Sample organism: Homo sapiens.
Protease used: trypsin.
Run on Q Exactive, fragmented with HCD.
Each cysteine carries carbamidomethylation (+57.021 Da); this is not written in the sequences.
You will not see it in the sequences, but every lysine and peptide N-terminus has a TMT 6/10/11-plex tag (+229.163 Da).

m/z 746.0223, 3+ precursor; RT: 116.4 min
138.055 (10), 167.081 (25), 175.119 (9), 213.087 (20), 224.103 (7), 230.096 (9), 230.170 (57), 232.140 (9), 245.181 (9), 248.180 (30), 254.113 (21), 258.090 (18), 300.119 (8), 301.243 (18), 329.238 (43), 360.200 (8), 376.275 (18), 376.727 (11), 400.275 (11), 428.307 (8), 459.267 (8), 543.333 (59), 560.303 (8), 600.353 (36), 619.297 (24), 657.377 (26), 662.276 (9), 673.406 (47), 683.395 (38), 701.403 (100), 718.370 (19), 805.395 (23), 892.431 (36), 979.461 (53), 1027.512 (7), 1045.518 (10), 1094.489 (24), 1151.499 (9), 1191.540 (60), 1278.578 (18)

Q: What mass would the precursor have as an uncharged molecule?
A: A neutral mass of 2235.045 Da follows from (m/z − 1.00728) × 3.

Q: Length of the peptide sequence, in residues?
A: 19 residues long.

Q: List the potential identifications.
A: VVDGTPCSPDSSSVCVQGR
Assignment confidence: confident

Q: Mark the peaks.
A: 701.403 b5+; 1191.540 y11+; 543.333 b3+; 230.170 intact tag; 979.461 y9+; 673.406 a5+; 329.238 b1+; 683.395 b5-H2O+; 600.353 b4+; 892.431 y8+; 1094.489 y10+; 619.297 y5+; 805.395 y7+; 213.087 int(PD); 718.370 y6+; 258.090 int(PC); 301.243 a1+; 1278.578 y12+; 1045.518 b8+; 232.140 y2+; 175.119 y1+; 230.096 int(PC-CO); 300.119 int(SPD); 428.307 b2+; 360.200 y3+; 459.267 y4+; 1027.512 b8-H2O+

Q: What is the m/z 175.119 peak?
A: That's y1+ at m/z 175.119, in other words the last residue (R), charge 1+.

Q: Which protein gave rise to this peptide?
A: A disintegrin and metalloproteinase with thrombospondin motifs 4 (ADAMTS4, O75173), residues 638 to 656.

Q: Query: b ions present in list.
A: b1, b2, b3, b4, b5 and b8.

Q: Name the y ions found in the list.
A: y1, y2, y3, y4, y5, y6, y7, y8, y9, y10, y11 and y12.